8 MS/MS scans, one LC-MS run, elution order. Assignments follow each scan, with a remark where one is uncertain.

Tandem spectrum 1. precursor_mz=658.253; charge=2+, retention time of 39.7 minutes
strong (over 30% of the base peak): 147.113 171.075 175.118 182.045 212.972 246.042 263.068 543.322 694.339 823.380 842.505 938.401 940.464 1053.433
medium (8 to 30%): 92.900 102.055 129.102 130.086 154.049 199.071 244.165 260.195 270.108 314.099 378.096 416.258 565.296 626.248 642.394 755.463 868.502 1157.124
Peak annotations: 147.113 (y1), 260.195 (y2), 565.296 (y4), 694.339 (y5), 823.380 (y6), 938.401 (y7), 1053.433 (y8), 263.068 (b2), 378.096 (b3), 129.102 (y1-H2O), 130.086 (y1-NH3), 199.071 (b2-CH4SO), 314.099 (b3-CH4SO), 626.248 (p-CH4SO(2+)), 102.055 (immonium E)
Likeliest peptide: DM(+15.99)DDEESW(+31.99)IK
Conf.: 0.90
Mods: oxidation on M2 and dioxidation on W8 | Chemical formula: C53H78N12O25S | Intensity explained: 45%

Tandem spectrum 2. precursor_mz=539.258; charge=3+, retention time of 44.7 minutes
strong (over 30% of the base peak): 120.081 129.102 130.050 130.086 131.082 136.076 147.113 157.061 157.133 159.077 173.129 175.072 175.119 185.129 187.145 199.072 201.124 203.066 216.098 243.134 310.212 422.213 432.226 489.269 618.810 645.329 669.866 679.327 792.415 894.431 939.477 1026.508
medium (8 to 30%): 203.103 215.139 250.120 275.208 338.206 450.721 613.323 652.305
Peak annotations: 147.113 (y1), 275.208 (y2), 679.327 (y6), 792.415 (y7), 939.477 (y8), 1026.508 (y9), 203.066 (b2), 129.102 (y1-H2O), 130.086 (y1-NH3), 175.072 (a2), 120.081 (immonium F)
Likeliest peptide: DSEGTVSFLSDSDKK via the M+1 peak
Conf.: 0.99
Mods: none | Chemical formula: C67H107N17O29 | Intensity explained: 38%

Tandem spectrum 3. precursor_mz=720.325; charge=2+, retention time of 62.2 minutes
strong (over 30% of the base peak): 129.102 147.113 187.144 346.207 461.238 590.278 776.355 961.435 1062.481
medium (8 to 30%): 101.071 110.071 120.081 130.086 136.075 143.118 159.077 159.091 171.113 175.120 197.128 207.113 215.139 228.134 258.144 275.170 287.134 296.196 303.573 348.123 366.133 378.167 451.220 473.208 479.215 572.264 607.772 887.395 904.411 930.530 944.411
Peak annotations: 147.113 (y1), 275.170 (y2), 346.207 (y3), 461.238 (y4), 590.278 (y5), 776.355 (y6), 904.411 (y7), 961.435 (y8), 1062.481 (y9), 378.167 (b3), 479.215 (b4), 129.102 (y1-H2O), 130.086 (y1-NH3), 258.144 (y2-NH3), 572.264 (y5-H2O), 944.411 (y8-NH3), 451.220 (a4), 159.077 (int(TG)), 187.144 (int(LT-CO)), 197.128 (int(LT-H2O)), 215.139 (int(LT)), 287.134 (int(TGQ)), 348.123 (int(C(+47.98)LT-H2O)), 366.133 (int(C(+47.98)LT)), 101.071 (immonium Q), 159.091 (immonium W)
Likeliest peptide: LC(+47.98)LTGQWEDAQK
Conf.: 0.85
Mods: trioxidation on C2 | Chemical formula: C60H94N16O23S | Intensity explained: 80%

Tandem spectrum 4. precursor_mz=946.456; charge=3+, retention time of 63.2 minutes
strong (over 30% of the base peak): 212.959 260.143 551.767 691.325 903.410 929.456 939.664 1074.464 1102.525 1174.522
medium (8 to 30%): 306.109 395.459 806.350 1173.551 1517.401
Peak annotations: 691.325 (y7), 806.350 (y8), 903.410 (y9), 1074.464 (y11), 1173.551 (y12), 1102.525 (b10), 260.143 (a2)
Likeliest peptide: C(+71.04)ISEVQASNVVLGQYVGNPDGEGEATK via the M+2 peak
Conf.: 0.60

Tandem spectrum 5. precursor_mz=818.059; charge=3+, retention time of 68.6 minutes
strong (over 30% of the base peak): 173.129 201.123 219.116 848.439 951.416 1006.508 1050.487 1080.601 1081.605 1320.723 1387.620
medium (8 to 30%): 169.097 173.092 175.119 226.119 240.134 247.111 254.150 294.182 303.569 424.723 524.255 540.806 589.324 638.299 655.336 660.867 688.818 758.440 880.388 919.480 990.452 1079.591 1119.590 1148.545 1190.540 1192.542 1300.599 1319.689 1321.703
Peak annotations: 175.119 (y1), 524.255 (y4), 638.299 (y5), 848.439 (y7), 424.723 (y7(2+)), 1148.545 (y10), 254.150 (b3), 1190.540 (b11)
Likeliest peptide: GPVVM(+15.99)AEDFLDIN(+0.98)GQPINPHDR via the M+1 peak
Conf.: 0.75
Alternative assignments: GPVVM(+15.99)AEDFLDINGQ(+0.98)PINPHDR via the M+1 peak (prob. 0.10)

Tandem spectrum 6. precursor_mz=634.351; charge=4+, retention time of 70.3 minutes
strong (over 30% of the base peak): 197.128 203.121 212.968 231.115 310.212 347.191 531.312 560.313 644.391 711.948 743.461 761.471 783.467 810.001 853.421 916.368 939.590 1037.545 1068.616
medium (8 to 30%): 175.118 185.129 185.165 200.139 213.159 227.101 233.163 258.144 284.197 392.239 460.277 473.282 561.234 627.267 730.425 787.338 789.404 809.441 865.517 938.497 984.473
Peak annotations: 347.191 (y3), 460.277 (y4), 531.312 (y5), 644.391 (y6), 743.461 (y7), 939.590 (y9), 1068.616 (y10), 711.948 (y13(2+)), 761.471 (y14(2+)), 810.001 (y15(2+)), 561.234 (b4), 787.338 (b6), 916.368 (b7), 258.144 (y2-H2O), 865.517 (y16-H2O(2+)), 789.404 (b13-H2O(2+)), 185.129 (int(LA)), 185.165 (int(VL-CO)), 197.128 (int(PV)), 213.159 (int(VL)), 227.101 (int(PE)), 284.197 (int(VLA)), 310.212 (int(PVL))
Likeliest peptide: AW(+31.99)RDPEEPVLLKEPVVLALAEK
Conf.: 0.85
Mods: dioxidation on W2 | Chemical formula: C116H188N28O35 | Intensity explained: 59%

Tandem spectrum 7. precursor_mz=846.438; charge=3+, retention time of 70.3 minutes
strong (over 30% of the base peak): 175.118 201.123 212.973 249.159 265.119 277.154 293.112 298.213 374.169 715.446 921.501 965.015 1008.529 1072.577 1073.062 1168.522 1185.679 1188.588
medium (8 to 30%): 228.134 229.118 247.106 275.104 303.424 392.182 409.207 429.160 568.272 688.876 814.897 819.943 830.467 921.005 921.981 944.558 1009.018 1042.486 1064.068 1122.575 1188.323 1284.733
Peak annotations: 175.118 (y1), 715.446 (y6), 830.467 (y7), 1185.679 (y10), 1284.733 (y11), 921.005 (y16(2+)), 293.112 (b2), 392.182 (b3), 819.943 (y14-H2O(2+)), 275.104 (b2-H2O), 374.169 (b3-H2O), 265.119 (a2), 429.160 (int(PSED)), 921.501 (y16(2+) iso1)
Likeliest peptide: EYVESSPSEDKVIELDTNILVR via the M+2 peak
Conf.: 0.90
Mods: none | Chemical formula: C110H179N27O41 | Intensity explained: 36%

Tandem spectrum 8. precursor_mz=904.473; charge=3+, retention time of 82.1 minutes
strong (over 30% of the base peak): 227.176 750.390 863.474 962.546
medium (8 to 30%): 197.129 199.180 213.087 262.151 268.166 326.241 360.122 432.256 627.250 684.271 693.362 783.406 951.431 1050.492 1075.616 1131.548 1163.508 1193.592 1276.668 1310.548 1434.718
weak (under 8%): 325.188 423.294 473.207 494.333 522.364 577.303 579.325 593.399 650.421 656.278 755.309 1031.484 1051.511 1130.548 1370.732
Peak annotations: 262.151 (y2), 432.256 (y4), 579.325 (y5), 693.362 (y6), 750.390 (y7), 863.474 (y8), 962.546 (y9), 1075.616 (y10), 1434.718 (y13), 227.176 (b2), 326.241 (b3), 423.294 (b4), 522.364 (b5), 593.399 (b6), 650.421 (b7), 1276.668 (b13), 1370.732 (y13-CH4SO), 1050.492 (y20-H2O(2+)), 199.180 (a2), 197.129 (int(VP)), 213.087 (int(DP)), 268.166 (int(PVA)), 325.188 (int(PVAG)), 360.122 (int(PDM(+15.99))), 473.207 (int(PDM(+15.99)L)), 627.250 (int(PGGWND))
Likeliest peptide: IIVPVAGPGGWNDPDM(+15.99)LVIGNFGLSR via the M+1 peak
Conf.: 0.95
Mods: oxidation on M16 | Chemical formula: C123H192N32O35S | Intensity explained: 79%

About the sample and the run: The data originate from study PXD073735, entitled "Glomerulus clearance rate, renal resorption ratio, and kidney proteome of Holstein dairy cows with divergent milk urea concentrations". Organism of origin: Bos taurus. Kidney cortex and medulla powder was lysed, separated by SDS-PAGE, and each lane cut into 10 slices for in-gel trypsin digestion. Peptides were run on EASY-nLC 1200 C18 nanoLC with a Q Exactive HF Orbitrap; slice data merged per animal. Cleavage enzyme: trypsin. Recorded on Q Exactive HF.